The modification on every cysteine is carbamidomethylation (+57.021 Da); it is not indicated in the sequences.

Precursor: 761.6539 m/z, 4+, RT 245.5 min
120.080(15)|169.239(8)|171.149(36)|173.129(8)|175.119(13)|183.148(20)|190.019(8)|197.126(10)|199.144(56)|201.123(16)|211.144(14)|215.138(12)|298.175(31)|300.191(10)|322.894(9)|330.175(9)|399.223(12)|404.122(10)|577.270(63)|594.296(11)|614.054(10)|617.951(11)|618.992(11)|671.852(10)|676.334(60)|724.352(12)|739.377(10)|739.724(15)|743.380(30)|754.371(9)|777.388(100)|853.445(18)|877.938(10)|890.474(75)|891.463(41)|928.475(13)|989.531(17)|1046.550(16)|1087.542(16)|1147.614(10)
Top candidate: VVTPLSPPTNLHLEANPDTGVLTVSWER with an M+1 precursor
Certainty: 85%
Alternatives: n/a
Intensity explained: 66%
Bonds covered: 10 of 27
Organism: Homo sapiens
Order taken from the database: P4-D18, S25-E27
Ions assigned:
777.388	y_6
890.474	y_7
577.270	y_4
676.334	y_5
199.144	b_2
171.149	a_2
298.175	int VTP
183.148	int PL-CO
989.531	y_8
201.123	int VT
1046.550	y_9
211.144	int PL
175.119	y_1
215.138	int LT
399.223	int TPLS
300.191	b_3
1147.614	y_10
173.129	int VT-CO

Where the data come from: The biological material was derived from Homo sapiens. Sample details: fraction: 05. Proteolysis was carried out with trypsin. For these spectra the fragmentation method was HCD.